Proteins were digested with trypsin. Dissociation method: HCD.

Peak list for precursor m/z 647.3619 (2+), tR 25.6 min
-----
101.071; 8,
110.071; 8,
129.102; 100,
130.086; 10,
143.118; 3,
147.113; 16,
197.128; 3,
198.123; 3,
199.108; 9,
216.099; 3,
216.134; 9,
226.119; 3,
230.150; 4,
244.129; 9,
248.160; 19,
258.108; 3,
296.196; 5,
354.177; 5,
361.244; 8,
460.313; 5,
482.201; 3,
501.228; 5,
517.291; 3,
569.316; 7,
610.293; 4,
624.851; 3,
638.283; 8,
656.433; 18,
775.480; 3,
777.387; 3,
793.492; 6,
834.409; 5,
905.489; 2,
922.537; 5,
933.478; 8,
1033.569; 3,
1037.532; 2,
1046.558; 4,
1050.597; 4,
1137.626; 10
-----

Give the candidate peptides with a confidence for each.
1. (cam)-VSQEHPVVLTK, 0.85

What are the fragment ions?
147.113 = y1; 248.160 = y2; 361.244 = y3; 460.313 = y4; 656.433 = y6; 793.492 = y7; 922.537 = y8; 1050.597 = y9; 1137.626 = y10; 569.316 = y10++; 244.129 = b2; 501.228 = b4; 638.283 = b5; 834.409 = b7; 933.478 = b8; 1046.558 = b9; 130.086 = y1-NH3; 230.150 = y2-H2O; 775.480 = y7-H2O; 1033.569 = y9-NH3; 517.291 = y9-NH3++; 226.119 = b2-H2O; 354.177 = b3-H2O; 129.102 = a1; 216.134 = a2; 610.293 = a5; 905.489 = a8; 197.128 = internal PV; 216.099 = internal SQ; 258.108 = internal QE; 296.196 = internal PVV; 482.201 = internal SQEH; 101.071 = immonium Q; 110.071 = immonium H

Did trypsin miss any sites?
Missed sites: 0.

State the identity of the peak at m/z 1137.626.
The ion at m/z 1137.626 is y10, corresponding to the last 10 residues (SQEHPVVLTK), charge 1+.